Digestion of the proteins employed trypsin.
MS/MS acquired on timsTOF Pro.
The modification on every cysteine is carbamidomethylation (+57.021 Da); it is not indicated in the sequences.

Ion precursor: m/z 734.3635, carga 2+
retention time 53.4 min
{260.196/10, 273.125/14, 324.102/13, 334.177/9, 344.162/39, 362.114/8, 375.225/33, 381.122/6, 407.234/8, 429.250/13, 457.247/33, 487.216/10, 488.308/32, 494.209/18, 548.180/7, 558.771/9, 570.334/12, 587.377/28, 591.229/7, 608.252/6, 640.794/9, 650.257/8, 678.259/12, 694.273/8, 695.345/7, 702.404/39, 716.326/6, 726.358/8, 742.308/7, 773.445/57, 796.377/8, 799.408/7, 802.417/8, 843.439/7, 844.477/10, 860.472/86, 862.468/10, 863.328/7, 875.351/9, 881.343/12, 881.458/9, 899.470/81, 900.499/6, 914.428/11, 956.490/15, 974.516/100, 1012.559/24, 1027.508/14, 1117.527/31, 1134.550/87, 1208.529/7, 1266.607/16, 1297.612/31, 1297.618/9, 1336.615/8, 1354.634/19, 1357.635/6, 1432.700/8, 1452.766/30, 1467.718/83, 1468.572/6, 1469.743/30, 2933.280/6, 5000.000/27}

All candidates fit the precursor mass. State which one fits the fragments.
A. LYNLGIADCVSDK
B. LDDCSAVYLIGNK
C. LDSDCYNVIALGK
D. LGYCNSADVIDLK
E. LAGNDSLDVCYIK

LGYCNSADVIDLK, choice D.

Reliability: very strong
Peak assignments:
| m/z | ion |
|---|---|
| 974.52 | y9 |
| 1134.55 | y10 |
| 860.47 | y8 |
| 1467.72 | p |
| 773.45 | y7 |
| 702.40 | y6 |
| 375.23 | y3 |
| 488.31 | y4 |
| 1297.61 | y11 |
| 1117.53 | y10-NH3 |
| 587.38 | y5 |
| 1354.63 | y12 |
| 494.21 | b4 |
| 324.10 | internal YC |
| 881.34 | b8 |
| 678.26 | b6-NH3 |
| 260.20 | y2 |
| 640.79 | y11-NH3^2+ |
| 334.18 | b3 |
| 558.77 | y10-H2O^2+ |
| 1336.62 | y12-H2O |
| 362.11 | internal CNS |
| 591.23 | b5-NH3 |
| 1208.53 | b11 |
| 863.33 | b8-H2O |
| 843.44 | y8-NH3 |
| 608.25 | b5 |
| 381.12 | internal GYC |